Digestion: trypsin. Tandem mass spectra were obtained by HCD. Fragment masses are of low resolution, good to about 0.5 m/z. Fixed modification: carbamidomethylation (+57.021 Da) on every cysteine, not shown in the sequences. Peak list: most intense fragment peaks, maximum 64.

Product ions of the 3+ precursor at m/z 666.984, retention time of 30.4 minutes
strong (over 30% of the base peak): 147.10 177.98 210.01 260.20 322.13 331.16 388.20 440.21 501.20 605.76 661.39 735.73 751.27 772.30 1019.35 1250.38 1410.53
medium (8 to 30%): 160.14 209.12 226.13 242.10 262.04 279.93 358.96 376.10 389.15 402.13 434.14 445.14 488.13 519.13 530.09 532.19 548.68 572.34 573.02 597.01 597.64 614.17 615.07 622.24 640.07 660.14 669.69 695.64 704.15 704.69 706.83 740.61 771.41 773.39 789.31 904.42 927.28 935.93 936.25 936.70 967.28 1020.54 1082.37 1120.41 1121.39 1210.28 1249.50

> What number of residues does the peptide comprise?
Number of residues: 17.

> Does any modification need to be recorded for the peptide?
No modifications to list.

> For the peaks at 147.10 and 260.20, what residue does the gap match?
gap=113.10; residue=leucine or isoleucine (L/I); residue mass=113.08

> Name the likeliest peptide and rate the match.
1. KPLNHCETDDQCIGALK [very high]

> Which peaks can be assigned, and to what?
mz,ion
147.10,y1+
209.12,b2-NH3+
226.13,b2+
242.10,y2-H2O+
260.20,y2+
331.16,y3+
388.20,y4+
389.15,y4+ isotope
440.21,b7++
501.20,y5+
572.34,b5-H2O+
605.76,b10++
661.39,y6+
669.69,b11++
771.41,y7-H2O+
789.31,y7+
904.42,y8+
936.25,y16++
1019.35,y9+
1020.54,y9+ isotope
1120.41,y10+
1121.39,y10+ isotope
1210.28,b10+
1249.50,y11+